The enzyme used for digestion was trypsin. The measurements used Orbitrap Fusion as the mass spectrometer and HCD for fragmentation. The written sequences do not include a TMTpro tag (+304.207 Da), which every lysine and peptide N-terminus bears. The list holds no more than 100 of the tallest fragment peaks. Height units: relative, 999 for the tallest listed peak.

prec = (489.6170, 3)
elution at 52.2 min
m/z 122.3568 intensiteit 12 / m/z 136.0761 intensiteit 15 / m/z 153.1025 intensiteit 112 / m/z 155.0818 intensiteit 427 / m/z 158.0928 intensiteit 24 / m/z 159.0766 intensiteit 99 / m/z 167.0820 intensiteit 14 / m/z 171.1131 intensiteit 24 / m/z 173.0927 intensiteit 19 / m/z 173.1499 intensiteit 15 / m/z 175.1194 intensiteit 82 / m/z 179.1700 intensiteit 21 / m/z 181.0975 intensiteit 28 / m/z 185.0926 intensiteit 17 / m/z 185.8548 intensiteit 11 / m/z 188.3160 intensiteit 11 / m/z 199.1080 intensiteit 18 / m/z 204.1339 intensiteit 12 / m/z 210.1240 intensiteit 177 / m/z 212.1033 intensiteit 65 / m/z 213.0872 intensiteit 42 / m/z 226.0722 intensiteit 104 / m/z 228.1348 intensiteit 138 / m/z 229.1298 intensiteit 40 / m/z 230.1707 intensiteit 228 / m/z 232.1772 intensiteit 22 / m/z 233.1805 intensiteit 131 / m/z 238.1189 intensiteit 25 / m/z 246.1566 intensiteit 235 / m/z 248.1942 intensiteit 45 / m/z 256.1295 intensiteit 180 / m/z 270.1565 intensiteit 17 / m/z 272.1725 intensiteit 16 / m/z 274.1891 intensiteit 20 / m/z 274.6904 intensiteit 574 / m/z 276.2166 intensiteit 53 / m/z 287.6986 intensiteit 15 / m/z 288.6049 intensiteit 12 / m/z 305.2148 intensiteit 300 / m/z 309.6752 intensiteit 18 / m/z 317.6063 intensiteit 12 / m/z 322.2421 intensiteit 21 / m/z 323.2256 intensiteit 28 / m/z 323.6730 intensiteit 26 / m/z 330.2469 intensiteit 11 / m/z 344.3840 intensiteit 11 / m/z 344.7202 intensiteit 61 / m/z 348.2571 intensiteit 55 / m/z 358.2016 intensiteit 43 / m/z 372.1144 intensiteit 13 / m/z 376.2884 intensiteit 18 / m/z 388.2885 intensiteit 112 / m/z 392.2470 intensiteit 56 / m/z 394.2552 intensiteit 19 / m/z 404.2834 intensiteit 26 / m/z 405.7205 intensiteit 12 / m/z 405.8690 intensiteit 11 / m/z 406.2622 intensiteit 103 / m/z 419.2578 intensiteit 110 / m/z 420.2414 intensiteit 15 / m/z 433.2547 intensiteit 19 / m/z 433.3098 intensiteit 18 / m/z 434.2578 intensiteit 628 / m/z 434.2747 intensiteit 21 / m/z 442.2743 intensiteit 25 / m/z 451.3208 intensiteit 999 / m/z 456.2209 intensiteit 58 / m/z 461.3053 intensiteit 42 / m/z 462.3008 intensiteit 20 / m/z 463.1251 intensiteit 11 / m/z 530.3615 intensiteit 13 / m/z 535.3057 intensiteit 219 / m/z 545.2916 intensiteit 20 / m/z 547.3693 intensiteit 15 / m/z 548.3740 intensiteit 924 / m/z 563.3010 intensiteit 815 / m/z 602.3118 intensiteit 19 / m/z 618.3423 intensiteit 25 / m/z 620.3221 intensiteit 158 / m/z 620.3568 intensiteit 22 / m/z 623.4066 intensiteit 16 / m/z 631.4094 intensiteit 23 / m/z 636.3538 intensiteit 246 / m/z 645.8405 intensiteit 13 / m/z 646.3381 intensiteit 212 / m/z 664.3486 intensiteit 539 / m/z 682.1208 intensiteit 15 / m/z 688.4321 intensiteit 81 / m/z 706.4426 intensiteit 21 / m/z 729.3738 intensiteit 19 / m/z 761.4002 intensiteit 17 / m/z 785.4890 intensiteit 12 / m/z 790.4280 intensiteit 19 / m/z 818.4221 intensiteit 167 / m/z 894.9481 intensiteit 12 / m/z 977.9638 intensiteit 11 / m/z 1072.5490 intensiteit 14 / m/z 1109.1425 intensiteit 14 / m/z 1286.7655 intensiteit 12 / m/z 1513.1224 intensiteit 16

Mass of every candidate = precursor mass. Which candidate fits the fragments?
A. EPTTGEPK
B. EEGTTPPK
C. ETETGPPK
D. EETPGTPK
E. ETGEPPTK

D.

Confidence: very high, 99%
Ions assigned: {"155.0818": "int. PG", "159.0766": "int. GT", "171.1131": "int. TP-CO", "181.0975": "int. TP-H2O", "199.1080": "int. TP", "238.1189": "int. TPG-H2O", "256.1295": "int. TPG", "274.6904": "y2 2+", "305.2148": "intact tag", "344.7202": "y4-H2O 2+", "406.2622": "a1", "433.3098": "y1-H2O", "434.2578": "b1", "451.3208": "y1", "530.3615": "y2-H2O", "535.3057": "a2", "545.2916": "b2-H2O", "548.3740": "y2", "563.3010": "b2", "631.4094": "y3-H2O", "636.3538": "a3", "646.3381": "b3-H2O", "664.3486": "b3", "688.4321": "y4-H2O", "706.4426": "y4", "761.4002": "b4", "785.4890": "y5-H2O", "790.4280": "a5", "818.4221": "b5"}